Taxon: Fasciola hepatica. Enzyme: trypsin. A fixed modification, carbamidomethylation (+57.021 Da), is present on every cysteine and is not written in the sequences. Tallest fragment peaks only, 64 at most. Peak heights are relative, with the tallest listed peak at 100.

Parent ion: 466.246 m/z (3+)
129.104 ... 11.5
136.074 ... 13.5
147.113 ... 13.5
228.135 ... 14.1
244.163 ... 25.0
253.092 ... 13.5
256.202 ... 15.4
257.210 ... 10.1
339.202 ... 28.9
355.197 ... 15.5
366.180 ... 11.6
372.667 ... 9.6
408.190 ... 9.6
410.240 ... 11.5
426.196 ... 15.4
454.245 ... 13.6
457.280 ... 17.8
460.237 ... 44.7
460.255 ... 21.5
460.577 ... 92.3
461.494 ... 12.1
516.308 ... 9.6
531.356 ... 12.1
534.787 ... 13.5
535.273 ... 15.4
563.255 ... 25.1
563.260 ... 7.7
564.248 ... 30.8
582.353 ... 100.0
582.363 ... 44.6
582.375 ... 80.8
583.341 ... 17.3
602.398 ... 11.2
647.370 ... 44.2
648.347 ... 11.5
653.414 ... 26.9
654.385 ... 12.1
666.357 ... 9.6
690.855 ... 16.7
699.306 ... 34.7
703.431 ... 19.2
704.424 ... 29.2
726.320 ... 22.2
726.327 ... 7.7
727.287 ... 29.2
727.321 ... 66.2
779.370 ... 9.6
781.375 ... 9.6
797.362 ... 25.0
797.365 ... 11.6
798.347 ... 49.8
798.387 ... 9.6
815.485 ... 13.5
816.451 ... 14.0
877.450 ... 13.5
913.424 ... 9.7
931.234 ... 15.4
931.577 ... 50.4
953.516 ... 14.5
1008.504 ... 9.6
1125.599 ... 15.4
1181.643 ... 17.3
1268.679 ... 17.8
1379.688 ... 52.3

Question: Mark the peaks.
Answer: 147.113 [y1]; 244.163 [y2]; 582.363 [y5]; 816.451 [y7]; 953.516 [y8]; 534.787 [y9²⁺]; 1181.643 [y10]; 1268.679 [y11]; 372.667 [b6²⁺]; 408.190 [b7²⁺]; 129.104 [y1-H2O]; 355.197 [y3-NH3]; 426.196 [b4-H2O]; 563.255 [b5-H2O]; 564.248 [b5-NH3]; 726.320 [b6-H2O]; 797.362 [b7-H2O]; 798.347 [b7-NH3]; 460.237 [precursor-H2O³⁺]; 460.577 [precursor-NH3³⁺]; 339.202 [int PLQ]; 366.180 [int IDH]; 410.240 [int APLQ]; 136.074 [immonium Y]

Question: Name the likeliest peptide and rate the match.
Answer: QSIDHYAPLQPK
Probability: 0.99

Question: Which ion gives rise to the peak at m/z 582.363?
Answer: You are looking at y5 at m/z 582.363, which corresponds to the last 5 residues (PLQPK), charge 1+.

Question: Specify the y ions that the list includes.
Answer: y1, y2, y5, y7, y8, y9, y10 and y11.

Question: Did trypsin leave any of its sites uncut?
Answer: No site was missed.